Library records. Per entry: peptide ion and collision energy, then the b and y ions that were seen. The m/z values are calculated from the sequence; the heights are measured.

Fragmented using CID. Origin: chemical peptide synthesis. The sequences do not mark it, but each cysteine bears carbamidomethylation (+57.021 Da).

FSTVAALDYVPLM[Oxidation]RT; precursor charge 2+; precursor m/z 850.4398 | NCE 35
  276.167/1 <y2>
  336.155/1 <b3>
  423.202/1 <y3>
  435.224/1 <b4>
  505.752/1 <y8++>
  506.261/1 <b5>
  536.286/1 <y4>
  562.294/1 <y9++>
  577.298/1 <b6>
  597.813/1 <y10++>
  633.332/100 <y11++>
  633.339/100 <y5>
  690.382/4 <b7>
  732.407/15 <y6>
  733.390/6 <y13++>
  790.911/6 <b14++>
  805.409/8 <b8>
  895.471/8 <y7>
  968.472/6 <b9>
  1010.498/15 <y8>
  1067.541/33 <b10>
  1123.582/6 <y9>
  1164.594/1 <b11>
  1194.619/5 <y10>
  1265.656/3 <y11>
  1277.678/1 <b12>
  1364.724/1 <y12>
  1424.713/2 <b13>
  1465.772/1 <y13>

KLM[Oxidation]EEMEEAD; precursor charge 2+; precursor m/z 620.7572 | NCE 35
  205.082/5 <y2>
  242.186/1 <b2>
  324.157/1 <b5++>
  334.124/3 <y3>
  389.222/4 <b3>
  454.199/1 <b7++>
  463.167/5 <y4>
  518.720/32 <b8++>
  554.238/100 <b9++>
  594.208/4 <y5>
  647.307/6 <b5>
  723.250/1 <y6>
  778.347/12 <b6>
  852.293/3 <y7>
  907.390/11 <b7>
  999.328/1 <y8>
  1036.433/29 <b8>
  1107.470/4 <b9>
  1112.412/1 <y9>

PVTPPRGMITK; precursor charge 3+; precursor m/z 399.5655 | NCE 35
  147.113/3 <y1>
  181.126/1 <y3++>
  197.128/12 <b2>
  248.160/2 <y2>
  275.157/1 <y5++>
  298.176/7 <b3>
  353.206/3 <b7++>
  353.207/3 <y6++>
  361.245/2 <y3>
  395.229/1 <b4>
  418.726/3 <b8++>
  450.260/28 <y8++>
  475.268/4 <b9++>
  492.282/10 <b5>
  492.285/10 <y4>
  500.784/100 <y9++>
  525.792/25 <b10++>
  549.307/7 <y5>
  550.318/36 <y10++>
  648.383/1 <b6>
  802.460/1 <y7>
  836.445/1 <b8>
  899.513/1 <y8>
  949.529/1 <b9>
  1000.561/1 <y9>

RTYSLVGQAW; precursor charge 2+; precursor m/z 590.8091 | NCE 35
  205.097/32 <y1>
  258.156/4 <b2>
  276.134/45 <y2>
  311.171/1 <b5++>
  360.706/1 <b6++>
  389.216/2 <b7++>
  404.193/3 <y3>
  421.219/5 <b3>
  453.246/8 <b8++>
  461.214/55 <y4>
  488.764/69 <b9++>
  508.251/5 <b4>
  560.283/20 <y5>
  621.336/24 <b5>
  673.367/4 <y6>
  720.404/100 <b6>
  760.399/5 <y7>
  777.425/7 <b7>
  905.484/73 <b8>
  923.462/3 <y8>
  976.521/88 <b9>

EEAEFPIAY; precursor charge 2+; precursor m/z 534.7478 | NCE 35
  182.081/52 <y1>
  253.118/31 <y2>
  259.092/1 <b2>
  330.130/1 <b3>
  366.202/3 <y3>
  459.172/12 <b4>
  463.255/56 <y4>
  606.241/47 <b5>
  610.324/21 <y5>
  703.293/4 <b6>
  739.366/2 <y6>
  810.403/1 <y7>
  816.377/51 <b7>
  887.415/100 <b8>
  939.446/1 <y8>

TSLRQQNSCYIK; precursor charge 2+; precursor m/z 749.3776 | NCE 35
  260.197/15 <y2>
  302.171/3 <b3>
  392.687/2 <y6++>
  414.720/5 <b7++>
  423.260/31 <y3>
  458.236/34 <b8++>
  458.272/34 <b4>
  520.745/19 <y8++>
  538.251/27 <b9++>
  583.291/34 <y4>
  586.331/25 <b5>
  598.796/13 <y9++>
  619.783/27 <b10++>
  655.338/33 <y10++>
  670.323/37 <y5>
  676.325/30 <b11++>
  698.854/13 <y11++>
  714.389/37 <b6>
  784.366/24 <y6>
  828.432/37 <b7>
  912.424/11 <y7>
  915.464/30 <b8>
  1040.483/24 <y8>
  1075.495/63 <b9>
  1238.558/92 <b10>
  1351.642/100 <b11>

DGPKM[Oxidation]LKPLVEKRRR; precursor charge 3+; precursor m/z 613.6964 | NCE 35
  173.056/1 <b2>
  175.119/6 <y1>
  244.164/1 <y3++>
  270.108/2 <b3>
  273.123/1 <b5++>
  308.212/45 <y4++>
  331.220/1 <y2>
  393.713/2 <b7++>
  398.203/4 <b4>
  422.267/3 <y6++>
  478.809/3 <y7++>
  487.321/3 <y3>
  527.336/38 <y8++>
  545.239/15 <b5>
  548.315/96 <b10++>
  615.416/1 <y4>
  647.925/71 <y10++>
  658.323/4 <b6>
  721.443/100 <y11++>
  754.935/11 <b13++>
  785.490/19 <y12++>
  786.418/6 <b7>
  832.985/35 <b14++>
  834.017/40 <y13++>
  862.527/2 <y14++>
  883.471/1 <b8>
  956.611/1 <y7>
  996.555/1 <b9>
  1053.664/2 <y8>
  1095.623/1 <b10>
  1224.666/9 <b11>
  1352.761/1 <b12>
  1508.862/1 <b13>